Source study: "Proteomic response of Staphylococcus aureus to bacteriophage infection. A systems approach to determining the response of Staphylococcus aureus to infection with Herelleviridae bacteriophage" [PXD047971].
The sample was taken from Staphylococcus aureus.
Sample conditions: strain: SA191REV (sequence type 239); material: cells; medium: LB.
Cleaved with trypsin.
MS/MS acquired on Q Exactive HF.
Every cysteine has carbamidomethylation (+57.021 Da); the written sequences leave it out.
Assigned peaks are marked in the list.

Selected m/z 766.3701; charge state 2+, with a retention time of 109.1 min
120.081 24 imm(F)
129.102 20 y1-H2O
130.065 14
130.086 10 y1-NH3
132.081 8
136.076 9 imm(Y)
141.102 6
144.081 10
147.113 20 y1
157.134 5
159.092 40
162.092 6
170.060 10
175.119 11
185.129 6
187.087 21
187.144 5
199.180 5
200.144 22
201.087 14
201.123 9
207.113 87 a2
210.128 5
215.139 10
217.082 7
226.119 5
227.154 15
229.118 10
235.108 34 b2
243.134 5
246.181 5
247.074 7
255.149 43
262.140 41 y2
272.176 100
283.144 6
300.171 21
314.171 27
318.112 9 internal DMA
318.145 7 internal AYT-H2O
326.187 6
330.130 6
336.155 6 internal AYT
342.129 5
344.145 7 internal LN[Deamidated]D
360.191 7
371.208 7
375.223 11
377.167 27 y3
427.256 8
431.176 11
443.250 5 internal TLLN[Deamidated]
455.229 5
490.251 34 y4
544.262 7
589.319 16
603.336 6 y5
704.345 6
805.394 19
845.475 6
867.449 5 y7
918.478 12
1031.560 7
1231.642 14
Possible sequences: {"SFIDMAYTLLN[Deamidated]DK": "99%"}
Mods: deamidation on N11
Chemical formula: C69H106N14O23S
Theoretical neutral mass: 1530.7276 Da
Precursor error: -1.3 ppm
Share of listed intensity explained: 36%
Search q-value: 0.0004
From protein: Probable DNA-directed RNA polymerase subunit delta (rpoE, P66714)
Location: 15-27
Observed mass: 1530.726 Da